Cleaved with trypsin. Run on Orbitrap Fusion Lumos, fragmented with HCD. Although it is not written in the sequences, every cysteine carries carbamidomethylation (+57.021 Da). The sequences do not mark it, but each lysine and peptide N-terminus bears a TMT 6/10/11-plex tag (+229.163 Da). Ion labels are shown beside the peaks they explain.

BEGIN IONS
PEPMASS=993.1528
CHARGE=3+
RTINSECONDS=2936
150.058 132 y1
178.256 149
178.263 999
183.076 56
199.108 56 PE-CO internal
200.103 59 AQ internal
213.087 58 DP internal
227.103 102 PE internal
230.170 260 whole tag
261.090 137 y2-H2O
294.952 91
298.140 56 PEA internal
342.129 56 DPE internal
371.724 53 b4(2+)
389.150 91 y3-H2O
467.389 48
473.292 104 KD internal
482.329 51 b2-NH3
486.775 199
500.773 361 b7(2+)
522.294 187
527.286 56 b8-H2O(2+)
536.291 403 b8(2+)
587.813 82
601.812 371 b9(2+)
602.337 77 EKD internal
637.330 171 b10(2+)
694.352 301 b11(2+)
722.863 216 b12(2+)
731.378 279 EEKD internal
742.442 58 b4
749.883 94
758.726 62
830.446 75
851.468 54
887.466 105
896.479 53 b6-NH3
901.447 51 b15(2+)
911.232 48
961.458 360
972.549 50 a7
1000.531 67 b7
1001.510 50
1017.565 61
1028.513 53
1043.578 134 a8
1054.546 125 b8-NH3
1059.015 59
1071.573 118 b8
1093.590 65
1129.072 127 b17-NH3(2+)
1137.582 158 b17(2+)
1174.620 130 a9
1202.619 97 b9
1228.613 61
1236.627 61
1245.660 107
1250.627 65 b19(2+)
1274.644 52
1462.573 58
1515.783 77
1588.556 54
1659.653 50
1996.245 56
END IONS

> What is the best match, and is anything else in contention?
RLNEGNSAMANGVEEKDPEAQEM (99%)

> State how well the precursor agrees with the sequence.
Theoretical m/z = 993.1514, thus error = +1.4 ppm.

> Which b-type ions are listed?
b4, b7, b8, b9, b10, b11, b12, b15, b17 and b19.